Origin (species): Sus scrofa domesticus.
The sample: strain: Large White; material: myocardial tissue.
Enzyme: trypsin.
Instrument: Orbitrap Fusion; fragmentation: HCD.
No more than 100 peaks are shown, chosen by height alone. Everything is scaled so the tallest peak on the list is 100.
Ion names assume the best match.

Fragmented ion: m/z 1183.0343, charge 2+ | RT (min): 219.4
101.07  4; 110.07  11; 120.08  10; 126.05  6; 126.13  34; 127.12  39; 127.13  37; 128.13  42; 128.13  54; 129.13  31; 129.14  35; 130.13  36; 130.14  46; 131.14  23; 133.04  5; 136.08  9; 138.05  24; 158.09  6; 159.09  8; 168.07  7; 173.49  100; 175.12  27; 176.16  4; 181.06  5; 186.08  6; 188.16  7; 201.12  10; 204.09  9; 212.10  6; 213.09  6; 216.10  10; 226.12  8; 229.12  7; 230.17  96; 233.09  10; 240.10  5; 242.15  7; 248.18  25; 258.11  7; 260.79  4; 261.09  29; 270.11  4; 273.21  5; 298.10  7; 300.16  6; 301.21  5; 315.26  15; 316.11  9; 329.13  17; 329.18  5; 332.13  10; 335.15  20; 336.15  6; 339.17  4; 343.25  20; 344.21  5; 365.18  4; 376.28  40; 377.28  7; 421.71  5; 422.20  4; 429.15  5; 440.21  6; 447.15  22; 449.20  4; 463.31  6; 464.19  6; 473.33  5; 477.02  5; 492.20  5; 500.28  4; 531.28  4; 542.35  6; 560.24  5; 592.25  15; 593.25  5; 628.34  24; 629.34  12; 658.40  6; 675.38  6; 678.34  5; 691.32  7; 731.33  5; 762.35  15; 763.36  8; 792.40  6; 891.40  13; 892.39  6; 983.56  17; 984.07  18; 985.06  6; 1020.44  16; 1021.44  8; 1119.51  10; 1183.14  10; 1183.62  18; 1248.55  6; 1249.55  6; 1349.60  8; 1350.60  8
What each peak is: y1 175.12; y2 335.15; y3 464.19; y4 592.25; y5 691.32; y6 762.35; y7 891.40; y8 1020.44; y9 1119.51; y10 1248.55; y11 1349.60; b2 261.09; b3 332.13; b4 447.15; b5 560.24; y1-17 158.09; b4-18 429.15; a2 233.09; int(EAD-18) 298.10; int(ADL) 300.16; int(EAD) 316.11; int(LSQ) 329.18; imm(Q) 101.07; imm(C(cam)) 133.04; reporter ion 126.13; reporter ion 127.12; reporter ion 127.13; reporter ion 128.13; reporter ion 128.13; reporter ion 129.13; reporter ion 129.14; reporter ion 130.13; reporter ion 130.14; reporter ion 131.14; y2 iso1 336.15; y4 iso1 593.25; y6 iso1 763.36; y7 iso1 892.39; y8 iso1 1021.44; y10 iso1 1249.55
Matches:
#1 MEADLSQLQTEVEEAVQEC[+57.0215]R | very strong, 99%
Modifications: carbamidomethylation on C19; Calculated monoisotopic mass: 2364.0573 Da; Mass error: -1.4 ppm; Bonds covered: 15 of 19; Neutral mass: 2364.054 Da